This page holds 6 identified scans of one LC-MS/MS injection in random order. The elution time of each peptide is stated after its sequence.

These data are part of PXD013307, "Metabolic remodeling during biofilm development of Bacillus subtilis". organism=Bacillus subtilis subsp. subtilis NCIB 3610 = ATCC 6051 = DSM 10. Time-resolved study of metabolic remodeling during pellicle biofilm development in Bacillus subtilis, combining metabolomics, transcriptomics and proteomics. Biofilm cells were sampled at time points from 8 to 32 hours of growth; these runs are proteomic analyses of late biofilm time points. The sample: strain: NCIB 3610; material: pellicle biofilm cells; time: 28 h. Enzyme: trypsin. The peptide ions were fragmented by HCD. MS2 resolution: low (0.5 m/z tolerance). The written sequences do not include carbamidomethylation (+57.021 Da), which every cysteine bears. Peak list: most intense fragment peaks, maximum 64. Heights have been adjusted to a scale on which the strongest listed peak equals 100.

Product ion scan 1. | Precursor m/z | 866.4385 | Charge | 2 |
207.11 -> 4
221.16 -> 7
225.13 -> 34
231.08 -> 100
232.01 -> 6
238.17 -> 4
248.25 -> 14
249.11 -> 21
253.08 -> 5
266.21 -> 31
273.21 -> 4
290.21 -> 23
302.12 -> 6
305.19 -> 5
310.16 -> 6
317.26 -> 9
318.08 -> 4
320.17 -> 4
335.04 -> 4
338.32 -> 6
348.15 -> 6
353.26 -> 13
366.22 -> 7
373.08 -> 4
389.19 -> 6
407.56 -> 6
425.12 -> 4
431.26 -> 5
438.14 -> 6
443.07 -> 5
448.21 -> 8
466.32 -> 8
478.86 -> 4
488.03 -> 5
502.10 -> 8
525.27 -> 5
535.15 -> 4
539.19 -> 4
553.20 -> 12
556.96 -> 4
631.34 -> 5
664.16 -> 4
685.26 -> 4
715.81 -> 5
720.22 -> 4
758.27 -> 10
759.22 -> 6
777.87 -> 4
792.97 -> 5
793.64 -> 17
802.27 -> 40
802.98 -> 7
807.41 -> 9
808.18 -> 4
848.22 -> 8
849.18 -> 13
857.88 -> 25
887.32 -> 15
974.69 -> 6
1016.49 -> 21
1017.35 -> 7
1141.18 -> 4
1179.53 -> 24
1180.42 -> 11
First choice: KHSLSYEEQQLVDR
Conf.: 99%
Other candidates: none
Explained peaks: {"290.21": "y(2)", "389.19": "y(3)", "502.10": "y(4)", "758.27": "y(6)", "887.32": "y(7)", "1016.49": "y(8)", "1179.53": "y(9)", "802.27": "y(13)^2", "266.21": "b(2)", "353.26": "b(3)", "466.32": "b(4)", "553.20": "b(5)", "273.21": "y(2)-NH3", "793.64": "y(13)-H2O^2", "248.25": "b(2)-H2O", "249.11": "b(2)-NH3", "335.04": "b(3)-H2O", "448.21": "b(4)-H2O", "535.15": "b(5)-H2O", "238.17": "a(2)", "438.14": "a(4)", "525.27": "a(5)", "759.22": "y(6) iso1", "1017.35": "y(8) iso1", "1180.42": "y(9) iso1"}
tR = 26.1 min

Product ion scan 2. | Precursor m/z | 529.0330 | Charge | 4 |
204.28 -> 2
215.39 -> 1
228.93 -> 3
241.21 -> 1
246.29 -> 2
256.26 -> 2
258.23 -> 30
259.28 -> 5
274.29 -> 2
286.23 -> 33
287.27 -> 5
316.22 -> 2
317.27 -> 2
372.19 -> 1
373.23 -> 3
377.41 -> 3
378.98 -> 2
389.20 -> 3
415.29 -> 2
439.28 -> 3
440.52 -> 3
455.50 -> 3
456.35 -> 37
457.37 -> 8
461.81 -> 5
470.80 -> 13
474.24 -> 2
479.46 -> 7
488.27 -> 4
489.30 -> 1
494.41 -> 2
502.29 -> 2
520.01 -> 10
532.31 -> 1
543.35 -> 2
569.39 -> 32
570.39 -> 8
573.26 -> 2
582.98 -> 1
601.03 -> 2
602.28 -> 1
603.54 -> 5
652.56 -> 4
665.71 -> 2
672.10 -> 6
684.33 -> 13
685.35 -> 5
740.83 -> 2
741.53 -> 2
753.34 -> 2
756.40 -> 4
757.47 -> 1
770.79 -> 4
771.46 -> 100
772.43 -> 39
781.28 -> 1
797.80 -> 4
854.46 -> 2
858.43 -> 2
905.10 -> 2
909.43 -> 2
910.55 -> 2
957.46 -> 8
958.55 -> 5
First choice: TGFTLIHSGWKEPNEVIGK
Conf.: 99%
Other candidates: none
Explained peaks: {"756.40": "y(7)", "740.83": "y(13)^2", "520.01": "b(5)", "389.20": "b(4)-H2O", "757.47": "y(7) iso1"}
tR = 41.2 min

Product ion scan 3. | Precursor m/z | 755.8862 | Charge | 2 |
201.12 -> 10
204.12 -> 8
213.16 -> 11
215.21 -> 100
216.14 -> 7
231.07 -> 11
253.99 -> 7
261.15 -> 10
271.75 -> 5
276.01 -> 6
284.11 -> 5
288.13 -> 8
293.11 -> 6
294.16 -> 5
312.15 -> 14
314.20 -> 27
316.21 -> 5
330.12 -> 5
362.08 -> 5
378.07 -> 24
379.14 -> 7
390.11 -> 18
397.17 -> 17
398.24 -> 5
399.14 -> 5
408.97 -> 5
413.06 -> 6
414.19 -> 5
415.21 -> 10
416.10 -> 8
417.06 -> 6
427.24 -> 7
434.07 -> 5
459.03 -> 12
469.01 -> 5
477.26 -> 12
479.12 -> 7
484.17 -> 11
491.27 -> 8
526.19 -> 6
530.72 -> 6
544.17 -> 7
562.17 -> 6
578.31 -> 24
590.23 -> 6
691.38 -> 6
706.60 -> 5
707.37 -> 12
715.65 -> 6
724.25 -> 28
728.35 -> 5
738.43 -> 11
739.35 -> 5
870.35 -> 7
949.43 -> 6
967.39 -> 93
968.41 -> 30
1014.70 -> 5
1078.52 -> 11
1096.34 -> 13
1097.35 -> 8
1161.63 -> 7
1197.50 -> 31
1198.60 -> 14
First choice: TIVTEPYESISSGK
Conf.: 99%
Other candidates: none
Explained peaks: {"204.12": "y(2)", "378.07": "y(4)", "491.27": "y(5)", "578.31": "y(6)", "707.37": "y(7)", "870.35": "y(8)", "967.39": "y(9)", "484.17": "y(9)^2", "1096.34": "y(10)", "1197.50": "y(11)", "215.21": "b(2)", "314.20": "b(3)", "415.21": "b(4)", "544.17": "b(5)", "949.43": "y(9)-H2O", "1078.52": "y(10)-H2O", "397.17": "b(4)-H2O", "526.19": "b(5)-H2O", "379.14": "y(4) iso1", "968.41": "y(9) iso1", "1097.35": "y(10) iso1", "1198.60": "y(11) iso1"}
tR = 34.4 min

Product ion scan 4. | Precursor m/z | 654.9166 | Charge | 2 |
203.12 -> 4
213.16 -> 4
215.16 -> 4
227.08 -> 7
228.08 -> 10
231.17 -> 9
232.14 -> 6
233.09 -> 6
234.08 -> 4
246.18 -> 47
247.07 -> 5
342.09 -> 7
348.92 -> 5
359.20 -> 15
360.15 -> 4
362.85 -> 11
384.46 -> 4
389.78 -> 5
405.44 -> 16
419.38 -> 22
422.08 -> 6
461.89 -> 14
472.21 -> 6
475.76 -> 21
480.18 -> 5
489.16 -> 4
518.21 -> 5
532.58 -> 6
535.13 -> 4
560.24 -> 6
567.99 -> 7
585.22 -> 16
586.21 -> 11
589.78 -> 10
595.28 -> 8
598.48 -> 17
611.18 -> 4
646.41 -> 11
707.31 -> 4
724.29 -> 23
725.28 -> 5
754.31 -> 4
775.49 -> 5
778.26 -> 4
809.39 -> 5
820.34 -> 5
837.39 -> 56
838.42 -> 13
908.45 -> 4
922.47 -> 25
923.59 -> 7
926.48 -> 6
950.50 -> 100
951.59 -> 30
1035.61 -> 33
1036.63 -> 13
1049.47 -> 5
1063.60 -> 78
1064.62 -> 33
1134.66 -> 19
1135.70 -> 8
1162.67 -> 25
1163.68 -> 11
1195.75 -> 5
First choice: IPIRDELLLVK
Conf.: 99%
Other candidates: none
Explained peaks: {"246.18": "y(2)", "359.20": "y(3)", "472.21": "y(4)", "1195.75": "y(10)", "598.48": "y(10)^2", "480.18": "b(4)", "595.28": "b(5)", "724.29": "b(6)", "362.85": "b(6)^2", "837.39": "b(7)", "419.38": "b(7)^2", "950.50": "b(8)", "475.76": "b(8)^2", "1063.60": "b(9)", "1162.67": "b(10)", "228.08": "y(2)-H2O", "342.09": "y(3)-NH3", "707.31": "b(6)-NH3", "820.34": "b(7)-NH3", "809.39": "a(7)", "922.47": "a(8)", "1035.61": "a(9)", "1134.66": "a(10)", "360.15": "y(3) iso1", "725.28": "b(6) iso1", "838.42": "b(7) iso1", "951.59": "b(8) iso1", "1064.62": "b(9) iso1", "1163.68": "b(10) iso1"}
tR = 42.9 min

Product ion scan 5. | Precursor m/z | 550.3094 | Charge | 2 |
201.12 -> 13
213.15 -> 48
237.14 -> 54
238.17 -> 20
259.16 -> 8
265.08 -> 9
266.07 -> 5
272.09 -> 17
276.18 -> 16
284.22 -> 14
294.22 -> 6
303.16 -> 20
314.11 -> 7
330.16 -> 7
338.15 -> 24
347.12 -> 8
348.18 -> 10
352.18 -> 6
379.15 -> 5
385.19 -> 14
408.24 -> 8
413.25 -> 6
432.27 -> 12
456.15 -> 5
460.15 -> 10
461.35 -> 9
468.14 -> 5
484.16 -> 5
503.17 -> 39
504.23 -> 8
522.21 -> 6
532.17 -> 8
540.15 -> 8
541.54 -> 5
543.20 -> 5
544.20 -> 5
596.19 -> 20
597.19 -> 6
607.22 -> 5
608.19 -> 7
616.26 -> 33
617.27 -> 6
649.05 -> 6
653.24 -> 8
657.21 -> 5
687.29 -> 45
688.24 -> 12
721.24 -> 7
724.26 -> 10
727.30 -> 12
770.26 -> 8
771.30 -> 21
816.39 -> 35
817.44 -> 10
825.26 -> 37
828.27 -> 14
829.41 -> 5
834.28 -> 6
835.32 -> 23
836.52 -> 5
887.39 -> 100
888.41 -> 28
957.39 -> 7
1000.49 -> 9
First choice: VLAEAIAEGAR
Conf.: 99%
Other candidates: none
Explained peaks: {"303.16": "y(3)", "432.27": "y(4)", "503.17": "y(5)", "616.26": "y(6)", "687.29": "y(7)", "816.39": "y(8)", "887.39": "y(9)", "1000.49": "y(10)", "213.15": "b(2)", "284.22": "b(3)", "413.25": "b(4)", "484.16": "b(5)", "385.19": "a(4)", "504.23": "y(5) iso1", "617.27": "y(6) iso1", "688.24": "y(7) iso1", "817.44": "y(8) iso1", "888.41": "y(9) iso1"}
tR = 31.2 min

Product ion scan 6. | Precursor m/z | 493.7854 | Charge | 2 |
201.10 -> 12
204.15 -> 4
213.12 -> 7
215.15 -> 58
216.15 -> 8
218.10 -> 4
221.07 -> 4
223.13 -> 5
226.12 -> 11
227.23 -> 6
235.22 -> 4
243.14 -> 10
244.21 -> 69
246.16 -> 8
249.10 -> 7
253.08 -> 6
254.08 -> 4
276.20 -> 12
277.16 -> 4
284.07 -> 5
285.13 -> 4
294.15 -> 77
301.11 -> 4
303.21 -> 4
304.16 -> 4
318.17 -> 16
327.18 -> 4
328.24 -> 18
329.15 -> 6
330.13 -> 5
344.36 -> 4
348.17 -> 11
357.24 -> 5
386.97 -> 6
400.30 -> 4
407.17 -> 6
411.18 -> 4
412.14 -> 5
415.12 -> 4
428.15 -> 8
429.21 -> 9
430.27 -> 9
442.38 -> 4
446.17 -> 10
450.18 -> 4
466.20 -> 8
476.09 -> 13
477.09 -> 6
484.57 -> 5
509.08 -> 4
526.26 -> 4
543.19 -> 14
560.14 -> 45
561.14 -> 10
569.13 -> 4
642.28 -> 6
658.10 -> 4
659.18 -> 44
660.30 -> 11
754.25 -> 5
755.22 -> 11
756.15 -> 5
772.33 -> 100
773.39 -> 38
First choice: TILVNQNGK
Conf.: 99%
Other candidates: none
Explained peaks: {"204.15": "y(2)", "318.17": "y(3)", "446.17": "y(4)", "560.14": "y(5)", "659.18": "y(6)", "772.33": "y(7)", "215.15": "b(2)", "328.24": "b(3)", "301.11": "y(3)-NH3", "429.21": "y(4)-NH3", "543.19": "y(5)-NH3", "642.28": "y(6)-NH3", "561.14": "y(5) iso1", "660.30": "y(6) iso1", "773.39": "y(7) iso1"}
tR = 22.8 min